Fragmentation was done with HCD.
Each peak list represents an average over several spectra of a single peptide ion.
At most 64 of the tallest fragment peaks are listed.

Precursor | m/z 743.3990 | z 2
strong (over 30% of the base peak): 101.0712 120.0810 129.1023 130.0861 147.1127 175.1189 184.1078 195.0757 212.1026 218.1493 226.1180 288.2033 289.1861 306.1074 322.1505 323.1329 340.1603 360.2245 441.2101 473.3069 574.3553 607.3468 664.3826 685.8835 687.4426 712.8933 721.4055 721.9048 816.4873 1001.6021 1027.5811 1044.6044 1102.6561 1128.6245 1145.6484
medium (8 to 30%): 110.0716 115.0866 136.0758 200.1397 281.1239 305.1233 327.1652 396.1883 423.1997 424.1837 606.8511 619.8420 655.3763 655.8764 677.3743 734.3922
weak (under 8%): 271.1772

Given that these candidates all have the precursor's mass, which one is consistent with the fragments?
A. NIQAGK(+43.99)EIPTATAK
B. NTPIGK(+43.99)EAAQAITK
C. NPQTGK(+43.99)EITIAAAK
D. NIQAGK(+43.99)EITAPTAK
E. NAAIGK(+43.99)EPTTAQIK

C

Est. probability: 0.99
Marked peaks: imm(Q) = 101.0712, y1-H2O = 129.1023, y1-NH3 = 130.0861, y1 = 147.1127, a2 = 184.1078, b2-NH3 = 195.0757, y2-H2O = 200.1397, b2 = 212.1026, y2 = 218.1493, int PQ = 226.1180, y3-H2O = 271.1772, y3 = 289.1861, b3-H2O = 322.1505, b3-NH3 = 323.1329, int PQT = 327.1652, b3 = 340.1603, y4 = 360.2245, b4-H2O = 423.1997, b4-NH3 = 424.1837, b4 = 441.2101, y5 = 473.3069, y6 = 574.3553, y13-H2O^2 = 677.3743, y7 = 687.4426, precursor-H2O^2 = 734.3922, y8 = 816.4873, y10-H2O = 1027.5811, y11-H2O = 1128.6245